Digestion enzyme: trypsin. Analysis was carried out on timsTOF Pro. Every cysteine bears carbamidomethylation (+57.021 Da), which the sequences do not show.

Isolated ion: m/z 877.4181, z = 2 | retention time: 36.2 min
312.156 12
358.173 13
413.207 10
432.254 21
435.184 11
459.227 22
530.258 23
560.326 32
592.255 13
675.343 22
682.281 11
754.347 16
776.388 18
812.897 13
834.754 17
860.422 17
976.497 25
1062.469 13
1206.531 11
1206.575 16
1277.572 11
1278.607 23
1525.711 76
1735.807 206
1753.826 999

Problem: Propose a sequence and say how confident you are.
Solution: EVTFADDSITDQKER (99%)

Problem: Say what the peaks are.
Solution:
| m/z | ion |
|---|---|
| 432.254 | y_3 |
| 560.326 | y_4 |
| 675.343 | y_5 |
| 776.388 | y_6 |
| 976.497 | y_8 |
| 1206.575 | y_10 |
| 1277.572 | y_11 |
| 1525.711 | y_13 |
| 812.897 | y_14^2+ |
| 754.347 | y_13-H2O^2+ |
| 312.156 | b_3-H2O |
| 459.227 | b_4-H2O |
| 530.258 | b_5-H2O |
| 1753.826 | precursor |